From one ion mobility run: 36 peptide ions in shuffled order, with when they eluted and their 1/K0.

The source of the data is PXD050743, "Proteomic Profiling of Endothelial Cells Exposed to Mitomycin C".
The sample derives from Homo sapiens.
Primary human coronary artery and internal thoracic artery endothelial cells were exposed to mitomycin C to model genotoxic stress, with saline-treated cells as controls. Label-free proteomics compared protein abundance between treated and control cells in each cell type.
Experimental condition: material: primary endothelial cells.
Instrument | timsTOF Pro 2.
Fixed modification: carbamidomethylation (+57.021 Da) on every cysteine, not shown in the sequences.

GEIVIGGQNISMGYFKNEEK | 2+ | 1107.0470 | 40.3 min | 1.232
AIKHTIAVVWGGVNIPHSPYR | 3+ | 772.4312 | 37.3 min | 1.048
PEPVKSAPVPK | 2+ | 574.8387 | 10.4 min | 0.883
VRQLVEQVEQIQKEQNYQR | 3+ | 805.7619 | 25.2 min | 0.926
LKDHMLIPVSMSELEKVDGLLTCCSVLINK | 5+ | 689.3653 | 59.9 min | 0.946
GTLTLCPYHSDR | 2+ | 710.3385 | 19.3 min | 0.995
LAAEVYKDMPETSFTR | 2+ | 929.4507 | 31.8 min | 1.134
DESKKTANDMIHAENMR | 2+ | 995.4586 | 12.0 min | 1.115
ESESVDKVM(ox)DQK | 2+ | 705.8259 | 7.2 min | 0.958
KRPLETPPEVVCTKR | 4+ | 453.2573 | 12.9 min | 0.770
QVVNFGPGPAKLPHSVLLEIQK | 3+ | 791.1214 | 46.0 min | 0.956
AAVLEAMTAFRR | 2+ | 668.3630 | 35.2 min | 0.964
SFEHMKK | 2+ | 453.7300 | 5.9 min | 0.787
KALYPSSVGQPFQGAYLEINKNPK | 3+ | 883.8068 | 38.2 min | 1.091
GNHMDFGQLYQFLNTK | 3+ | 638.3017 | 53.2 min | 0.810
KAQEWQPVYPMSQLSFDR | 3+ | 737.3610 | 46.5 min | 0.842
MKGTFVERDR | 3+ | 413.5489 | 8.1 min | 0.738
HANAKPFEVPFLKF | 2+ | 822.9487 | 51.2 min | 1.040
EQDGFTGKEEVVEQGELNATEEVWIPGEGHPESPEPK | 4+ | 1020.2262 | 44.2 min | 1.157
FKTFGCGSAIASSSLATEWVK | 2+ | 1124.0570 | 45.7 min | 1.245
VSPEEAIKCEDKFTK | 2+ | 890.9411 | 20.4 min | 1.092
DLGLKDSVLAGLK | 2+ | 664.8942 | 41.9 min | 0.976
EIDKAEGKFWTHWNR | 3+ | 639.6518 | 23.6 min | 0.902
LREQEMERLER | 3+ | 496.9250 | 11.8 min | 0.787
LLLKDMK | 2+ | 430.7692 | 16.8 min | 0.780
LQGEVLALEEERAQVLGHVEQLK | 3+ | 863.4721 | 48.9 min | 1.109
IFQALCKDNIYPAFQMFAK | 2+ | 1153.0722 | 55.6 min | 1.284
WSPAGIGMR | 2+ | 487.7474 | 27.0 min | 0.781
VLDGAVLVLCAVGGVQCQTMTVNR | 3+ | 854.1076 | 59.5 min | 1.069
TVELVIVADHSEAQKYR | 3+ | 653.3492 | 27.0 min | 0.912
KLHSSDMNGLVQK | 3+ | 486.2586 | 11.0 min | 0.757
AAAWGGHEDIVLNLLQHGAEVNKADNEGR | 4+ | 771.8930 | 48.6 min | 0.965
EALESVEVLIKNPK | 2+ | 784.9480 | 38.4 min | 1.065
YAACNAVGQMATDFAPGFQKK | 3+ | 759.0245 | 40.8 min | 0.946
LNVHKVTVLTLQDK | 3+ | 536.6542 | 25.1 min | 0.819
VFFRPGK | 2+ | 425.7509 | 14.5 min | 0.762